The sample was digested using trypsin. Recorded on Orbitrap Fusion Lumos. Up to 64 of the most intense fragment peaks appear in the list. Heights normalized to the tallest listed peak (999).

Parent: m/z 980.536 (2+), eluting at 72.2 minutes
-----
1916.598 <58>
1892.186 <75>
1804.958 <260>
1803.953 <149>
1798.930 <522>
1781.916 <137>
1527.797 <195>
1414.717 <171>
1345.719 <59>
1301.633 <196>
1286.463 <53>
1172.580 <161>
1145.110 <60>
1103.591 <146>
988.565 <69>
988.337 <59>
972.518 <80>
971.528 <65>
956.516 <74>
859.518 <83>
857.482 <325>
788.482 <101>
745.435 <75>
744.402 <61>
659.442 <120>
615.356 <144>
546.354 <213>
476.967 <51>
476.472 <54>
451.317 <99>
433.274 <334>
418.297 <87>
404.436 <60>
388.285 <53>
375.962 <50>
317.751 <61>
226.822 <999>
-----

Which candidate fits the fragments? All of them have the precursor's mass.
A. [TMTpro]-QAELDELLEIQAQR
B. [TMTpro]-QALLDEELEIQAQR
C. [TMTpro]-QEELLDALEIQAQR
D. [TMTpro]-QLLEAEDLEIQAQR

Selected: D, [TMTpro]-QLLEAEDLEIQAQR.

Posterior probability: 0.99
Assignments:
- 433.274: b1
- 546.354: b2
- 615.356: y5
- 659.442: b3
- 744.402: y6
- 788.482: b4
- 857.482: y7
- 859.518: b5
- 971.528: p-H2O 2+
- 972.518: y8
- 988.565: b6
- 1103.591: b7
- 1172.580: y10
- 1301.633: y11
- 1345.719: b9
- 1414.717: y12
- 1527.797: y13